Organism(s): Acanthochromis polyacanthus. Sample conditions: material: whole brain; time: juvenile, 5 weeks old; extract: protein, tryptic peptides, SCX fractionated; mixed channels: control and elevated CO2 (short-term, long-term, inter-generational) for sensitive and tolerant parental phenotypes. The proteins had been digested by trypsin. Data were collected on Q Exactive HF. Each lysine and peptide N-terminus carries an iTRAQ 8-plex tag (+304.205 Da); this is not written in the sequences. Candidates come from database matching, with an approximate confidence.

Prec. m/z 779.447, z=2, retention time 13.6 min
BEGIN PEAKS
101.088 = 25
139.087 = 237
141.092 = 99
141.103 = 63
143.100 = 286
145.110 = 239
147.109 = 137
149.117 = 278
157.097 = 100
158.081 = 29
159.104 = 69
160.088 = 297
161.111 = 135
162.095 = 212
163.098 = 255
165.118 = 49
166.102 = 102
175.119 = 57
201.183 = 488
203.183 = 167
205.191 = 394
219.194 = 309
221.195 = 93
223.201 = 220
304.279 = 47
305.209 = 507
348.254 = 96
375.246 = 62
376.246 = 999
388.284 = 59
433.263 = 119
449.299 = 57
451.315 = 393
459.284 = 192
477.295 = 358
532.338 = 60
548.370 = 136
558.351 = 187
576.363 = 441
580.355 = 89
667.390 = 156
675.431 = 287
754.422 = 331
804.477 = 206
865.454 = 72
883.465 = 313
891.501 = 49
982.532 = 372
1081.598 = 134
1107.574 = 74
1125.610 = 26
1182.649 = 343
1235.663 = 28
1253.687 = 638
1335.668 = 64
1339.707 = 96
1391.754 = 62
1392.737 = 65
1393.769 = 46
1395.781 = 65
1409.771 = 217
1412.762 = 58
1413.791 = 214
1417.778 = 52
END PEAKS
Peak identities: 451.315 y1; 580.355 y2; 667.390 y3; 754.422 y4; 883.465 y5; 982.532 y6; 1081.598 y7; 1182.649 y8; 376.246 b1; 477.295 b2; 576.363 b3; 675.431 b4; 804.477 b5; 891.501 b6; 1107.574 b8; 865.454 y5-H2O; 459.284 b2-H2O; 558.351 b3-H2O; 348.254 a1; 449.299 a2; 548.370 a3; 305.209 cleaved tag
Best match: ATVVESSEK, probability 0.99
Chemical formula: C53[13C]14H116N16[15N]2O23
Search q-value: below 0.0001
Precursor neutral mass: 1556.879 Da
Order not fixed by the main ion series: none